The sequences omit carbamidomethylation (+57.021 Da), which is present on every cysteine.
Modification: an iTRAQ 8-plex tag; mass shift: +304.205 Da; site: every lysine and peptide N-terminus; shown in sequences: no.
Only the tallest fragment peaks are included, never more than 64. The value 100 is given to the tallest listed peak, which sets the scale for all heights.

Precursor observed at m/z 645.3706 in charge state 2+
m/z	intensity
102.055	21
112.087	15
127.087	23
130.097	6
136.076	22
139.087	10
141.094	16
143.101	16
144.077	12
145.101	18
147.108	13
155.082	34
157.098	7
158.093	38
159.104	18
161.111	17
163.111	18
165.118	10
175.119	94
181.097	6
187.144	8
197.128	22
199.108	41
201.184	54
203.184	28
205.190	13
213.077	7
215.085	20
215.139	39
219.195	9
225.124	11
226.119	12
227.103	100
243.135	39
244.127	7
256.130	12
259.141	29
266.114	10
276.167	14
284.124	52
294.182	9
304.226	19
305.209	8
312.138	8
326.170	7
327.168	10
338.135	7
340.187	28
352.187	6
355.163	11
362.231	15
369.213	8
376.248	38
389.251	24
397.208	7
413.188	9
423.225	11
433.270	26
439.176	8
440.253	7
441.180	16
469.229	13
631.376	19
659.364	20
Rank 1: AGPELELTR
Probability: 0.99
Modified residues: only the fixed ones | Monoisotopic mass: 1288.7294 Da | Explained intensity: 36% | Residues whose order the peaks leave open: P3-E4, L5-E6
Identified fragments:
102.055	21	imm. E
112.087	15	imm. R-NH3
127.087	23	unassigned
130.097	6	unassigned
136.076	22	unassigned
139.087	10	unassigned
141.094	16	unassigned
143.101	16	unassigned
144.077	12	unassigned
145.101	18	unassigned
147.108	13	unassigned
155.082	34	unassigned
157.098	7	unassigned
158.093	38	y(1)-NH3
159.104	18	unassigned
161.111	17	unassigned
163.111	18	unassigned
165.118	10	unassigned
175.119	94	y(1)
181.097	6	unassigned
187.144	8	unassigned
197.128	22	unassigned
199.108	41	unassigned
201.184	54	unassigned
203.184	28	unassigned
205.190	13	unassigned
213.077	7	unassigned
215.085	20	unassigned
215.139	39	unassigned
219.195	9	unassigned
225.124	11	unassigned
226.119	12	unassigned
227.103	100	unassigned
243.135	39	unassigned
244.127	7	unassigned
256.130	12	unassigned
259.141	29	y(2)-NH3
266.114	10	int GPE-H2O
276.167	14	y(2)
284.124	52	int GPE
294.182	9	unassigned
304.226	19	unassigned
305.209	8	cleaved tag
312.138	8	unassigned
326.170	7	unassigned
327.168	10	unassigned
338.135	7	unassigned
340.187	28	int PEL
352.187	6	unassigned
355.163	11	unassigned
362.231	15	unassigned
369.213	8	unassigned
376.248	38	b(1)
389.251	24	y(3)
397.208	7	int GPEL
413.188	9	unassigned
423.225	11	unassigned
433.270	26	b(2)
439.176	8	unassigned
440.253	7	unassigned
441.180	16	unassigned
469.229	13	int PELE
631.376	19	y(5)
659.364	20	b(4)

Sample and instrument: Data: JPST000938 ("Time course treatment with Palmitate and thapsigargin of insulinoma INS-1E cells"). Taxon: Rattus rattus. Sample details: material: INS-1E insulinoma cells; strain: INS-1E. Protein cleavage by trypsin. Instrument and fragmentation method: LTQ Orbitrap Velos, HCD.